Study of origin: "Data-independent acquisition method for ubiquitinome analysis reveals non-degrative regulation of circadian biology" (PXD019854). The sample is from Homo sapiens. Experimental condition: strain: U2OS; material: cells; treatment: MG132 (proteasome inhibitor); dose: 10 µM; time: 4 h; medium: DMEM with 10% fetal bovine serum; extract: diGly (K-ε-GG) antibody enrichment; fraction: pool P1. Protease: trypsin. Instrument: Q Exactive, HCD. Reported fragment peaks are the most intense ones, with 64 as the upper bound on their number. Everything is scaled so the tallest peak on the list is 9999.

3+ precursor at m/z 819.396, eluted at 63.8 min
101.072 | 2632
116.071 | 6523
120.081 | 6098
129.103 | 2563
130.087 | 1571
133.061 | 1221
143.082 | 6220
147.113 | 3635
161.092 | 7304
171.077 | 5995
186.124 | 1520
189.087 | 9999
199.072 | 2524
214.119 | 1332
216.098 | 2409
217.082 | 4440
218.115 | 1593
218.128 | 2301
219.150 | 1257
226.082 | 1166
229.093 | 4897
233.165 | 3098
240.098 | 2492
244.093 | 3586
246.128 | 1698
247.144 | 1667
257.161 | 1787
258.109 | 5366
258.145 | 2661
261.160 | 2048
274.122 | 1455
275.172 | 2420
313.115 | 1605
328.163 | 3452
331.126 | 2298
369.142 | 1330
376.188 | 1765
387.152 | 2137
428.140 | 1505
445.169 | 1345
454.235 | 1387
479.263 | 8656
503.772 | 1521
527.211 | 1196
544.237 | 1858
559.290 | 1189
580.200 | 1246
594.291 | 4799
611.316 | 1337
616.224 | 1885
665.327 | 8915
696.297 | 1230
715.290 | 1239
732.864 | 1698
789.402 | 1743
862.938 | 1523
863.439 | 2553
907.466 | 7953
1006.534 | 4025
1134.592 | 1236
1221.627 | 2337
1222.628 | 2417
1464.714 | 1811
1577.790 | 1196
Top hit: STSENNVFLDQSQVK[GG]ADGFQK
How sure: 99%
Competing matches: none in contention
Mods: a diglycine remnant of ubiquitin on K15 | Chemical formula: C104H162N30O39 | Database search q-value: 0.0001 | Neutral mass: 2455.166 Da | Residues the ladder does not order: S1-T2, S3-V7, D10-Q11, G18-F19
Assigned peaks:
  101.072 immonium Q
  120.081 immonium F
  129.103 y(1)-H2O
  130.087 y(1)-NH3
  147.113 y(1)
  161.092 a(2)
  171.077 b(2)-H2O
  186.124 int(NV-CO)
  189.087 b(2)
  199.072 int(SE-H2O)
  214.119 int(NV)
  216.098 int(QS)
  217.082 int(SE)
  219.150 int(VF-CO)
  226.082 int(EN-H2O)
  229.093 int(NN)
  233.165 int(FL-CO)
  244.093 int(EN)
  247.144 int(VF)
  257.161 y(2)-H2O
  258.109 b(3)-H2O
  258.145 y(2)-NH3
  261.160 int(FL)
  275.172 y(2)
  313.115 int(SEN-H2O)
  328.163 int(NNV)
  331.126 int(SEN)
  376.188 int(FLD)
  387.152 b(4)-H2O
  445.169 int(SENN)
  454.235 y(7)++
  479.263 y(4)
  503.772 y(8)++
  559.290 y(9)-NH3++
  594.291 y(5)
  611.316 y(10)++
  616.224 b(6)-NH3
  665.327 y(6)
  715.290 b(7)-NH3
  732.864 y(12)++
  789.402 y(13)++
  862.938 y(14)++
  863.439 y(14)++ isotope
  907.466 y(7)
  1006.534 y(8)
  1134.592 y(9)
  1221.627 y(10)
  1222.628 y(10) isotope
  1464.714 y(12)
  1577.790 y(13)